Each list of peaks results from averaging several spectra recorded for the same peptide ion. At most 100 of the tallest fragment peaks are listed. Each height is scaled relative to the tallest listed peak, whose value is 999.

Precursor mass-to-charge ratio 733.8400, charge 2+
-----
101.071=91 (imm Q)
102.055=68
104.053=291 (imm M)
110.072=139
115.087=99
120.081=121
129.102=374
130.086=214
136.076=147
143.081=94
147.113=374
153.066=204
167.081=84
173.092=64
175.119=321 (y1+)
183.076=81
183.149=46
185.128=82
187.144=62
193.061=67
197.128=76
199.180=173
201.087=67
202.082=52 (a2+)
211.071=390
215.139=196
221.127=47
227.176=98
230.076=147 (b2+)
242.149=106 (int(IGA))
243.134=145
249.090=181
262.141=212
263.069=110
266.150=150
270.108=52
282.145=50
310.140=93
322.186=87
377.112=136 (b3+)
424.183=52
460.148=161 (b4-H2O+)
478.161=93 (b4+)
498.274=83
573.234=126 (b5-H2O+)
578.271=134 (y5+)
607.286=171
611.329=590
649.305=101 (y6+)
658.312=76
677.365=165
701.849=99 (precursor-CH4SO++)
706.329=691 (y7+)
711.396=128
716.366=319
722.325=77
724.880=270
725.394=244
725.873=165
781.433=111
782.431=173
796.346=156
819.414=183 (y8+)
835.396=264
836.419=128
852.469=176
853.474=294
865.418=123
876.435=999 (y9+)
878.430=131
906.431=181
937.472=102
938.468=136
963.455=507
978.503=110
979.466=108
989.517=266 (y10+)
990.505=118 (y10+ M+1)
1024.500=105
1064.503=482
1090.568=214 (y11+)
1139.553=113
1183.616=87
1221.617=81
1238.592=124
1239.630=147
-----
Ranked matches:
1. N(deam)NM(ox)TIGIGAGQMSR: likely, 65%
2. NN(deam)M(ox)TIGIGAGQMSR: unlikely, 35%
Taxon: Escherichia coli

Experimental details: The sample analysed here came from Escherichia coli. Fragmentation used: HCD.